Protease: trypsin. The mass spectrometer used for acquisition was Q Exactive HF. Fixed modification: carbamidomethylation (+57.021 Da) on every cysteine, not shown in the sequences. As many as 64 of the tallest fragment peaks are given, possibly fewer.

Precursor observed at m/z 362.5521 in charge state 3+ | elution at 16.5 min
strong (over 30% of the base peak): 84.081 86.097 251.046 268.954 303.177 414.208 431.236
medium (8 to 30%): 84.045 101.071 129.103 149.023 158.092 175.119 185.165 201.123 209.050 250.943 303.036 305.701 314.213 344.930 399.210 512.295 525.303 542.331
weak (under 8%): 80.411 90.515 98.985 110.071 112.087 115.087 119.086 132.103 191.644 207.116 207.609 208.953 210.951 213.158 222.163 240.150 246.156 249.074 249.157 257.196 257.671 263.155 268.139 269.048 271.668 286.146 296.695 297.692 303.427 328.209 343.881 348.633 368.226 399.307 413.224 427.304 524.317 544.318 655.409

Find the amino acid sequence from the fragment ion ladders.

The uncharged mass of the precursor at m/z 362.5521 (3+) is 1084.634 Da.

y series, reading in from the C-terminus, initial value water plus a proton (19.018):
y1 175.119: +156.101 = R
y2 246.156: +71.037 = A
y3 303.177: +57.021 = G
y4 431.236: +128.059 = Q
y5 544.318: +113.082 = L/I
Last y ion to MH+: 541.32 = a stretch that the mass alone does not identify

b ions: N-terminus first, starting mass one proton (1.007):
b2 257.196: +256.189 = tentatively K + K
b3 314.213: +57.017 = G
b4 427.304: +113.091 = L/I
b5 542.331: +115.027 = D
b6 655.409: +113.078 = L/I

That gives (256.189 Da)GLDLQGAR; these steps do not settle the rest. L stands for leucine or isoleucine, which have the same mass.

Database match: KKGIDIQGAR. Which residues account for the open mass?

The gap of 256.189 is KK, calculated 256.190.
Its calculated mass is 1084.635 Da, and the precursor gives 1084.634.

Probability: 99%
Fragment assignments: 175.12 (y1+), 246.16 (y2+), 303.18 (y3+), 431.24 (y4+), 544.32 (y5+), 257.20 (b2+), 129.10 (b2++), 314.21 (b3+), 427.30 (b4+), 542.33 (b5+), 271.67 (b5++), 655.41 (b6+), 328.21 (b6++), 158.09 (y1-NH3+), 286.15 (y3-NH3+), 413.22 (y4-H2O+), 414.21 (y4-NH3+), 207.61 (y4-NH3++), 524.32 (b5-H2O+), 525.30 (b5-NH3+), 263.16 (b5-NH3++), 399.31 (a4+), 84.05 (imm(Q-NH3)), 84.08 (imm(K-NH3)), 86.10 (imm(L/I)), 101.07 (imm(Q)), 112.09 (imm(R-NH3))